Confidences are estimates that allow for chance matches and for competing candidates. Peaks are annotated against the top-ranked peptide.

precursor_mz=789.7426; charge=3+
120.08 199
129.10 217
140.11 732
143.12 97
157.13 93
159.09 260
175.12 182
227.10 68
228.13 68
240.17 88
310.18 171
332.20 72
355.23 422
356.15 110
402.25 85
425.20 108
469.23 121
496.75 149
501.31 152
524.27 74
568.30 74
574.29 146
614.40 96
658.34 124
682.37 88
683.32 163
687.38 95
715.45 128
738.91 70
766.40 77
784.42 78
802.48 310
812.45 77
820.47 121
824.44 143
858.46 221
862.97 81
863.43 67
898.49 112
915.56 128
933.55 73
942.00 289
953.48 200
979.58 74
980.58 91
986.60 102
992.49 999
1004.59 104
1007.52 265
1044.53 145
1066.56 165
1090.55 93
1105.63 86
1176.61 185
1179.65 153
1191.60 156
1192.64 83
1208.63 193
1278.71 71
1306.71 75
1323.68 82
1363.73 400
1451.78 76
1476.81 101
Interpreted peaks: 310.18 [y2] | 425.20 [y3] | 524.27 [y4] | 766.40 [y6] | 992.49 [y8] | 496.75 [y8 2+] | 1176.61 [y9] | 1323.68 [y10] | 658.34 [b6] | 858.46 [b8] | 1044.53 [b9] | 1191.60 [b10] | 129.10 [y1-H2O] | 356.15 [internal-PEE] | 469.23 [internal-PEEL] | 568.30 [internal-PEELV] | 683.32 [internal-PEELVD] | 120.08 [imm. F] | 159.09 [imm. W]
Possible sequences:
1. SAEKEISLWFK(+56.03)PEELVDYK (prob. 90%)
PTMs: propionylation on K11; Elemental formula: C111H167N23O34; Theoretical neutral mass: 2366.2046 Da; Error: +0.6 ppm; Explained intensity: 36%; Bonds covered: 9 of 18; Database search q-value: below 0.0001; Protein match: Nucleoside diphosphate kinase B (NME2, P22392)

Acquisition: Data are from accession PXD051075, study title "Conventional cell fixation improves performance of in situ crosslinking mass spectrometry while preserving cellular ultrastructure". Species listed for the study: Escherichia coli and Homo sapiens. Sample conditions: strain: A549; material: cells; treatment: no fixation; dose: 1 mM labeling reagent; time: 30 min labeling; medium: Ham's F-12K with 10% FBS. Enzyme: trypsin. Measured on Orbitrap Eclipse (HCD).